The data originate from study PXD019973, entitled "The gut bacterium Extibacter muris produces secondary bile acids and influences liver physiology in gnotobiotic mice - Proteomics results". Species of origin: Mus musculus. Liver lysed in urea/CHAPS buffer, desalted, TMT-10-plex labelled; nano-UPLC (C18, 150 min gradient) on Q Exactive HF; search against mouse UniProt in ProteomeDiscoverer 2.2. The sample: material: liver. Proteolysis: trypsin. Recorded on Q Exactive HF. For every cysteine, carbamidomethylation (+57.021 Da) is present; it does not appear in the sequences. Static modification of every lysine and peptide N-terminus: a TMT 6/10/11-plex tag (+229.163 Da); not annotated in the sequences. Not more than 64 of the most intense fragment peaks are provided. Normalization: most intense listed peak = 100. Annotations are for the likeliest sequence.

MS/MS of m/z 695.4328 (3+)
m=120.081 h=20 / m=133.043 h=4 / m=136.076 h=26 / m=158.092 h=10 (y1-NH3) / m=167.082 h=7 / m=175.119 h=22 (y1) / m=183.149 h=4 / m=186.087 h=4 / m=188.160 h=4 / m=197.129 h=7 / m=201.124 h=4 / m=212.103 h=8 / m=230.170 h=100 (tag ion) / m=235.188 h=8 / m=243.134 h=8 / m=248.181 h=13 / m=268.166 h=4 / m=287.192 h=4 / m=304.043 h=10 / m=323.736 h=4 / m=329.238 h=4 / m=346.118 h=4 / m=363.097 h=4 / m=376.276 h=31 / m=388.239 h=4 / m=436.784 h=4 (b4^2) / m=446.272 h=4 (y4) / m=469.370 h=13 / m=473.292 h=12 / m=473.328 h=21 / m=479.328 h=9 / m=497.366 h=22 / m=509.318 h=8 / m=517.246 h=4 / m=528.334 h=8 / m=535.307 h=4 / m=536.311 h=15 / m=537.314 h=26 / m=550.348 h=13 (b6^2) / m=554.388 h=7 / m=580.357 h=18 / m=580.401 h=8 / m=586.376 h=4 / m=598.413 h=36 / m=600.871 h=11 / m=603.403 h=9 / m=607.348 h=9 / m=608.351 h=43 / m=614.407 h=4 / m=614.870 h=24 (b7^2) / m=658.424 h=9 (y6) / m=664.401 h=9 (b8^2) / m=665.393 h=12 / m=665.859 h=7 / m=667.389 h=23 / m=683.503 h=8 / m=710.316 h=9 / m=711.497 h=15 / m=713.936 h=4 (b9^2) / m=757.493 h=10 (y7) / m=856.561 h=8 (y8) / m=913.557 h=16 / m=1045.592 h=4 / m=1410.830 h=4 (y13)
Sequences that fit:
* SKPTLNEVVIVSAIR, very strong, 99%
Elemental formula: C88[13C]8H168N22[15N]2O26; Monoisotopic mass: 2083.2771 Da; Precursor error: -0.2 ppm; Bond coverage: 8 of 14; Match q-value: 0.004; From protein: Acetyl-CoA acetyltransferase, mitochondrial (Acat1, Q8QZT1); Protein positions: 32-46; Specificity: one end was not made by the enzyme